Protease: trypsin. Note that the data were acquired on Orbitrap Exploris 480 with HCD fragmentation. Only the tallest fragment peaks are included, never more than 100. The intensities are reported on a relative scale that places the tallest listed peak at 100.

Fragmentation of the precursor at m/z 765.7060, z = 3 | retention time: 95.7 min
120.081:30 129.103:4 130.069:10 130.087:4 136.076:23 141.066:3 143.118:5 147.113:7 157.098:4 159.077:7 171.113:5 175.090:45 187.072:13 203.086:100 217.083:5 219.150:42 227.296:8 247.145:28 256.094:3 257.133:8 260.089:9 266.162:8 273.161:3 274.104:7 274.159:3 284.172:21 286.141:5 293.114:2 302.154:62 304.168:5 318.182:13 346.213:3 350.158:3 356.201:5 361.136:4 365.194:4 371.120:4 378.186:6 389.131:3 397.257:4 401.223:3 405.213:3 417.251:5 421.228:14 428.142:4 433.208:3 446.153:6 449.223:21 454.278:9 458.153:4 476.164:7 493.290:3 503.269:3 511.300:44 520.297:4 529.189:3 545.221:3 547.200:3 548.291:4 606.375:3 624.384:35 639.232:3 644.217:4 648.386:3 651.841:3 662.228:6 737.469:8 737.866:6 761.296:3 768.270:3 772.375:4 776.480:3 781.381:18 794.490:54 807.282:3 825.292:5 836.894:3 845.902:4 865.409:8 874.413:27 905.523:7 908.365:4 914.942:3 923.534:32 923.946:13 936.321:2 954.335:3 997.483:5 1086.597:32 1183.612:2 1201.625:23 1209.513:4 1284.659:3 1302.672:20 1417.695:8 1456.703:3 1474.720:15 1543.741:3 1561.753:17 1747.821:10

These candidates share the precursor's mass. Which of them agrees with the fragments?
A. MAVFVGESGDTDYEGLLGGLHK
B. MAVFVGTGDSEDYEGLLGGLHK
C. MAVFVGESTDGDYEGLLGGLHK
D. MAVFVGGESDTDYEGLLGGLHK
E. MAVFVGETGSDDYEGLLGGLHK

Which one? A, MAVFVGESGDTDYEGLLGGLHK. Count of matched b and y ions: 28 for A, 22 for B, 25 for C, 24 for D and 23 for E.

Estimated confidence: near certain
Peak identities:
m/z 147.11: y1
m/z 284.17: y2
m/z 397.26: y3
m/z 454.28: y4
m/z 511.30: y5
m/z 624.38: y6
m/z 737.47: y7
m/z 794.49: y8
m/z 923.53: y9
m/z 1086.60: y10
m/z 1201.63: y11
m/z 1302.67: y12
m/z 651.84: y12++
m/z 1417.70: y13
m/z 1474.72: y14
m/z 737.87: y14++
m/z 1561.75: y15
m/z 781.38: y15++
m/z 845.90: y16++
m/z 1747.82: y17
m/z 874.41: y17++
m/z 923.95: y18++
m/z 997.48: y19++
m/z 203.09: b2
m/z 302.15: b3
m/z 449.22: b4
m/z 548.29: b5
m/z 1209.51: b12
m/z 129.10: y1-H2O
m/z 130.09: y1-NH3
m/z 266.16: y2-H2O
m/z 905.52: y9-H2O
m/z 1183.61: y11-H2O
m/z 1284.66: y12-H2O
m/z 1456.70: y14-H2O
m/z 1543.74: y15-H2O
m/z 772.38: y15-H2O++
m/z 836.89: y16-H2O++
m/z 865.41: y17-H2O++
m/z 914.94: y18-H2O++
m/z 175.09: a2
m/z 274.16: a3
m/z 421.23: a4
m/z 520.30: a5
m/z 143.12: int. AV-CO
m/z 157.10: int. VG
m/z 159.08: int. GE-CO
m/z 171.11: int. AV
m/z 187.07: int. GE
m/z 217.08: int. ES
m/z 219.15: int. VF-CO
m/z 247.15: int. VF
m/z 256.09: int. GES-H2O
m/z 260.09: int. SGD
m/z 274.10: int. GES
m/z 286.14: int. VGE
m/z 293.11: int. YE
m/z 304.17: int. FVG
m/z 318.18: int. AVF
m/z 346.21: int. VFV
m/z 361.14: int. SGDT
m/z 365.19: int. GGLH
m/z 389.13: int. ESGD
m/z 417.25: int. AVFV
m/z 433.21: int. FVGE
m/z 120.08: imm F
m/z 136.08: imm Y